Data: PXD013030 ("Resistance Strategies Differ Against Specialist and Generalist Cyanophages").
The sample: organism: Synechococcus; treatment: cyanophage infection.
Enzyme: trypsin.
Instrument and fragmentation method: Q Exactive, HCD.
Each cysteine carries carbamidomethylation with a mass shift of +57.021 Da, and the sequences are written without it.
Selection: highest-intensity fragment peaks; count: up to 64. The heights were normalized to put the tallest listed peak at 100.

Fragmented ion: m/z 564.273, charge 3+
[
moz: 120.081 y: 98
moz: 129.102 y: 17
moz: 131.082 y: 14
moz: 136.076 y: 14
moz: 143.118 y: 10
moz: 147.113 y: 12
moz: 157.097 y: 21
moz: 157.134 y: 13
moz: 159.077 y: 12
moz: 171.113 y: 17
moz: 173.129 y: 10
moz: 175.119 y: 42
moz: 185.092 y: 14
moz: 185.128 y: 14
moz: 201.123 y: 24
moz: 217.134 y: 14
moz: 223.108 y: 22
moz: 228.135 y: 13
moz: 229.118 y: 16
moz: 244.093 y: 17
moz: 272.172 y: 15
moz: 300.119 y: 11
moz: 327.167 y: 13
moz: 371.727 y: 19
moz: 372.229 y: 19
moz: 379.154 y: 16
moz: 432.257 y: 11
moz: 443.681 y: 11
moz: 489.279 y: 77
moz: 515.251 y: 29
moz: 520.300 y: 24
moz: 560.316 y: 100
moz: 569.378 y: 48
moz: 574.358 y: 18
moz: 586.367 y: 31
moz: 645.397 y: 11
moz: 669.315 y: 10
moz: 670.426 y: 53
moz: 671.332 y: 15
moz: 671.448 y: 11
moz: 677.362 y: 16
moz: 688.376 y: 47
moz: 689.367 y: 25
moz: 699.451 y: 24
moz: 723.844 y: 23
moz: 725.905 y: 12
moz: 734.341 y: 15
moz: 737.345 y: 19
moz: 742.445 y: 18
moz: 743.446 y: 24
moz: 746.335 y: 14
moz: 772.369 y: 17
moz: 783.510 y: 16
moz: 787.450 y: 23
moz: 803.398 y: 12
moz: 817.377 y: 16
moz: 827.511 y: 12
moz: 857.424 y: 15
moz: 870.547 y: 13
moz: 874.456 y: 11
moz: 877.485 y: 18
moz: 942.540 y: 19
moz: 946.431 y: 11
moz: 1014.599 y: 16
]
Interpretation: LAGELM(ox)DAANEAGSAVR, probability 99%
Molecular formula: C68H115N21O27S
Theoretical neutral mass: 1689.7992 Da
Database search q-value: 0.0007
Order not fixed by the main ion series: L1-A2, G3-D7, N10-E11, S14-V16
Fragment annotation:
mz,ion
157.134,a2
175.119,y1
185.128,b2
432.257,y4
489.279,y5
560.316,y6
746.335,b7
803.398,y8
817.377,b8